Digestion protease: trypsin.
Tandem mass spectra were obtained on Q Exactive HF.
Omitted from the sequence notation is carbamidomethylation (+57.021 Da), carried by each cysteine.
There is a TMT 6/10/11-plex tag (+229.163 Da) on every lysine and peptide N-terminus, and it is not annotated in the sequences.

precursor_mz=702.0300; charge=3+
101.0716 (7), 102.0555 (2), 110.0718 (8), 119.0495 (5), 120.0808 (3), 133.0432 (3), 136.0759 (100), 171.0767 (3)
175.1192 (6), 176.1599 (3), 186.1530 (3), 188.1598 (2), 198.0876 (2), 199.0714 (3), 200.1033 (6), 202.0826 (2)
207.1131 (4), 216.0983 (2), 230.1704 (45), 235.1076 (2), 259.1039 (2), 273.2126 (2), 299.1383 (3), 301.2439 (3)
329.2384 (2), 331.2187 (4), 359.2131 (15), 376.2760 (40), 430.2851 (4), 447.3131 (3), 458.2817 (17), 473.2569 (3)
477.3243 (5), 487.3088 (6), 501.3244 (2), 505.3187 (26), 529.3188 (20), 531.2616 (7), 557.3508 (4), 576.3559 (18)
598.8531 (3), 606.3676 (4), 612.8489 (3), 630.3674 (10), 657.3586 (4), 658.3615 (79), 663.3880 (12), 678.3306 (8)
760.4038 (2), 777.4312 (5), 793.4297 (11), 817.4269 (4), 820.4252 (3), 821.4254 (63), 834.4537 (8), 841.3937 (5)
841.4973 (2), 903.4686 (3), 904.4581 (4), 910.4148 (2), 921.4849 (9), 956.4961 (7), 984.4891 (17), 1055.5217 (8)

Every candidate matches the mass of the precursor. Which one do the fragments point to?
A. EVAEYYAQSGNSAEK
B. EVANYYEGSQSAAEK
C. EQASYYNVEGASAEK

A fits best. Matches (b and y ions) = 14 for A, 6 for B and 5 for C.

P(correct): 99%
Peak annotations:
101.0716  Q immonium
102.0555  E immonium
136.0759  Y immonium
198.0876  int. QS-H2O
200.1033  int. AQ
202.0826  int. NS
207.1131  int. YA-CO
216.0983  int. QS
230.1704  tag ion
235.1076  int. YA
259.1039  int. SGN
331.2187  a1
359.2131  b1
376.2760  y1
430.2851  a2
458.2817  b2
487.3088  y2-H2O
501.3244  a3
505.3187  y2
529.3188  b3
576.3559  y3
630.3674  a4
658.3615  b4
663.3880  y4
760.4038  y5-NH3
777.4312  y5
793.4297  a5
817.4269  y6-NH3
821.4254  b5
834.4537  y6
903.4686  y7-H2O
904.4581  y7-NH3
921.4849  y7
956.4961  a6
984.4891  b6
1055.5217  b7
Likely interfering peptide: GEDFYCVTCHETK (3+), giving y2 477.3243, b3 531.2616, y3 606.3676, b4 678.3306, b5 841.3937